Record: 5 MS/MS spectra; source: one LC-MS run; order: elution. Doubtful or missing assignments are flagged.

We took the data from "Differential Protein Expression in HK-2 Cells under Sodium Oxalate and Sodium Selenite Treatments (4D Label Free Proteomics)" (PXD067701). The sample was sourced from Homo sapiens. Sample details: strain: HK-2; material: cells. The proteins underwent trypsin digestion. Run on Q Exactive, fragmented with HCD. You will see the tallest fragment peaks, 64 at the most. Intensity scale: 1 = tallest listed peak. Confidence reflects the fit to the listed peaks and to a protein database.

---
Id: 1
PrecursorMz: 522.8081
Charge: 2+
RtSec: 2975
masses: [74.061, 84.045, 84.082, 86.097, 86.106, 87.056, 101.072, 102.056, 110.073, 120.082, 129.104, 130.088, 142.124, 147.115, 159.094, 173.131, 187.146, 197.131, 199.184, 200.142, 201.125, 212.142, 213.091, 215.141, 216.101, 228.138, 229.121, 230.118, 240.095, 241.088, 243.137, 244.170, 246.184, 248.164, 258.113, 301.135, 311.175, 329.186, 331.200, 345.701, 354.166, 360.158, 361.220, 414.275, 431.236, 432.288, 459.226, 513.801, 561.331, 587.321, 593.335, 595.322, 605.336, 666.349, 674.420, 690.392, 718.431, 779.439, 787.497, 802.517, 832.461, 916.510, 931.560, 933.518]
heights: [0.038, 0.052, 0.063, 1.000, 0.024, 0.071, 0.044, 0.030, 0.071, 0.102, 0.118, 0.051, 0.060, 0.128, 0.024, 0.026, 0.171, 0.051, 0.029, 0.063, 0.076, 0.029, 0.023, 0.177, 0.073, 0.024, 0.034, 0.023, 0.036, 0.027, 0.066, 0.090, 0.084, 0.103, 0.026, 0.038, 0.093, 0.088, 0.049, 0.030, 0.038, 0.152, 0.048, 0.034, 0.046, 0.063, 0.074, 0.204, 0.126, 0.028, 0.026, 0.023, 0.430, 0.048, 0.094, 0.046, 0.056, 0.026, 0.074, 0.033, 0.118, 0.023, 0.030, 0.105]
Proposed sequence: QELLEALTK - 95%
Interpreted peaks: [(74.061, "Imm-T"), (84.045, "Imm-E-18"), (84.082, "Imm-K-17"), (86.097, "Imm-L/I"), (101.072, "a1"), (102.056, "Imm-E"), (129.104, "y1-18"), (130.088, "y1-17"), (147.115, "y1"), (230.118, "a2"), (241.088, "b2-17"), (248.164, "y2"), (258.113, "b2"), (354.166, "b3-17"), (414.275, "y4-18"), (432.288, "y4"), (513.801, "p-18(2+)"), (561.331, "y5"), (595.322, "b5-18"), (666.349, "b6-18"), (674.420, "y6"), (779.439, "b7-18"), (787.497, "y7")]

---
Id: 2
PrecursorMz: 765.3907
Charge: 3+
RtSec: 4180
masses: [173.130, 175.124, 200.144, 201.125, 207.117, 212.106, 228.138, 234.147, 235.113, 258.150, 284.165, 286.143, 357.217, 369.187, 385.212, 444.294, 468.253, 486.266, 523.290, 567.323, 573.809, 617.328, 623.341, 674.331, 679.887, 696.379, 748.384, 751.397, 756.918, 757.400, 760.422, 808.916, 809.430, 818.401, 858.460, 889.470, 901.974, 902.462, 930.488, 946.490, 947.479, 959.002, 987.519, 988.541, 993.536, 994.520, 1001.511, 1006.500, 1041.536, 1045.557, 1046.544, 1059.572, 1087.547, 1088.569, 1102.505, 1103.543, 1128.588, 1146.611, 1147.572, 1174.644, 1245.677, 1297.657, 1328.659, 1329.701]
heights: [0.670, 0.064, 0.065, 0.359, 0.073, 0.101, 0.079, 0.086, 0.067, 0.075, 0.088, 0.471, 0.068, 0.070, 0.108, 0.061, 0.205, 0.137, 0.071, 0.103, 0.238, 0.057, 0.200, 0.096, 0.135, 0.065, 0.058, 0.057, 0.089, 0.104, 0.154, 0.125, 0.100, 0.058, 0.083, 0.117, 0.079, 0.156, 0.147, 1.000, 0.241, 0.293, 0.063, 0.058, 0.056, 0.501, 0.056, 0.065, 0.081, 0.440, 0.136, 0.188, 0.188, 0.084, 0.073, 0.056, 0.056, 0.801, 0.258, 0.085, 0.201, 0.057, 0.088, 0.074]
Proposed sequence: unidentified

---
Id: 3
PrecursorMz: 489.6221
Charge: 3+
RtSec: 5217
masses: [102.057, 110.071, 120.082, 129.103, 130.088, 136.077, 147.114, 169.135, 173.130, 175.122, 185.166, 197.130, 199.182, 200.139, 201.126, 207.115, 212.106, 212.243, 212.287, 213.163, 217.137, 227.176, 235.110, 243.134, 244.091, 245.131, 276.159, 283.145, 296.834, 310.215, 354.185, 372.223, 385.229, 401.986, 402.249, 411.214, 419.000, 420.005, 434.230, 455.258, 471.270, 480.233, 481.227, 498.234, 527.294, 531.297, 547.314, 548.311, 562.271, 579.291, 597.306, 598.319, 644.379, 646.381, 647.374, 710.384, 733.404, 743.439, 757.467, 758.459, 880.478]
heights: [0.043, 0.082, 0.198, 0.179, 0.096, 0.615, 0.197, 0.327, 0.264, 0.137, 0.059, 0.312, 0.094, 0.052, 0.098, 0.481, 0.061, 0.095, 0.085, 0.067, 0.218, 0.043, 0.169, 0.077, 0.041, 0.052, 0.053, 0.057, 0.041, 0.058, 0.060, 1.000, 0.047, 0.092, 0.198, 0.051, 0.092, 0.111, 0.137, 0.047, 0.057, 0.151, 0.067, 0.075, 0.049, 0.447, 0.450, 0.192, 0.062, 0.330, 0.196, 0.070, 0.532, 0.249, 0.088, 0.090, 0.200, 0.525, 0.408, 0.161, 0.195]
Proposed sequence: unknown

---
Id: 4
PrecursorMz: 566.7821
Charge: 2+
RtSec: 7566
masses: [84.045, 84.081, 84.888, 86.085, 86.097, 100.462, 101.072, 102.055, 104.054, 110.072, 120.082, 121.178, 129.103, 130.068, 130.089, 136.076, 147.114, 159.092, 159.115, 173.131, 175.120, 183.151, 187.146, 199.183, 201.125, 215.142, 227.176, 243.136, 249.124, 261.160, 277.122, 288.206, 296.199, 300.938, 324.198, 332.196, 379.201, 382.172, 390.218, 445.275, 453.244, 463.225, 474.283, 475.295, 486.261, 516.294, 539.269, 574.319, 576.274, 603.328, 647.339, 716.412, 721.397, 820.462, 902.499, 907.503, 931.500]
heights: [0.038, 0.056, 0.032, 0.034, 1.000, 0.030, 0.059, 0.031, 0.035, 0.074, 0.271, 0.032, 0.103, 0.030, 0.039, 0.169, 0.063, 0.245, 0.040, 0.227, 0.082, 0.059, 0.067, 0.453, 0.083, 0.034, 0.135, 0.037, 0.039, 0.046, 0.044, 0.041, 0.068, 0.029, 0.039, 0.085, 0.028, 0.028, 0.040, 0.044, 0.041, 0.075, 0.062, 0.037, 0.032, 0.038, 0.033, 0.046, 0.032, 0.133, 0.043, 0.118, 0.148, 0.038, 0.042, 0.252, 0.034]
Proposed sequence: DDWLEWLR - 95%
Interpreted peaks: [(84.045, "Imm-E-18"), (86.097, "Imm-L/I"), (102.055, "Imm-E"), (159.092, "Imm-W"), (175.120, "y1"), (288.206, "y2"), (474.283, "y3"), (603.328, "y4"), (716.412, "y5"), (902.499, "y6")]

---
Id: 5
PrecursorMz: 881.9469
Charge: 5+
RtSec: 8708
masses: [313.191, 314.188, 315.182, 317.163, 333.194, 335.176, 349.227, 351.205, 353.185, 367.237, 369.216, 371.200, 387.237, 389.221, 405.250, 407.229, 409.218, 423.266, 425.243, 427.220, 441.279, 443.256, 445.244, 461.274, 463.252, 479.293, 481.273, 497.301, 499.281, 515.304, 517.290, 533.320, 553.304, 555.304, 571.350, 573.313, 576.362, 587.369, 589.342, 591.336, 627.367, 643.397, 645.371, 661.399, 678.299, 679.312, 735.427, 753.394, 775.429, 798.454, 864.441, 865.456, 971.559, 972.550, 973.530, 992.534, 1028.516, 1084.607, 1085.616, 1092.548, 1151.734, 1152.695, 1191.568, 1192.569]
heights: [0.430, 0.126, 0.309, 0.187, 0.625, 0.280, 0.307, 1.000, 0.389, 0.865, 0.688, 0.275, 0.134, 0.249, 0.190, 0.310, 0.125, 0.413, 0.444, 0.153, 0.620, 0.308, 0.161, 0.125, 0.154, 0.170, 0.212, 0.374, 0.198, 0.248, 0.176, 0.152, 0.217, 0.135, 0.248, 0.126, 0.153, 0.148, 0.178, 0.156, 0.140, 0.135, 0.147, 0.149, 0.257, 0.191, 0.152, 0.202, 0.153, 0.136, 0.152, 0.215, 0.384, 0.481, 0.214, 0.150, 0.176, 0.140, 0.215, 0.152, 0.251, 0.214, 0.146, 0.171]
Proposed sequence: unassigned